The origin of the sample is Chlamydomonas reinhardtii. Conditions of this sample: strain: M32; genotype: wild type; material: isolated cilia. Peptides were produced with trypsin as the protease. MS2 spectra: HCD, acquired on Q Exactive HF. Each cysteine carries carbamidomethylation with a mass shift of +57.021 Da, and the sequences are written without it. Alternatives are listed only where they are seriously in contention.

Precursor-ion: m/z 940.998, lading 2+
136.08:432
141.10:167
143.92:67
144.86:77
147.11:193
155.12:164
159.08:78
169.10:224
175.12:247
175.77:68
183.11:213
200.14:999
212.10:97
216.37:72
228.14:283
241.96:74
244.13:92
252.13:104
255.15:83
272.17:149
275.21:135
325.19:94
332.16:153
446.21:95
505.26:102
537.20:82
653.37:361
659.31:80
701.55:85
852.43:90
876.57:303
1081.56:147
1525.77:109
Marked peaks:
147.11,y1 +K
275.21,y2 +K
505.26,y4 +DD
1081.56,y10
1525.77,y14
228.14,b2 +NI
200.14,a2
141.10,int(PA-CO)
159.08,int(TG)
169.10,int(PA)
244.13,int(DK)
332.16,int(PAY)
136.08,imm(Y)
ID: NIQPAYLTGAYAIDDKK
Estimated confidence: 85%
PTMs: none | Molecular formula: C85H133N21O27 | Calculated mass: 1879.9680 Da | Matched intensity: 54% | Bond coverage: 6 of 16 | Precursor neutral mass: 1879.981 Da | Residues the ladder does not order: N1-I2, P4-L7, T8-I13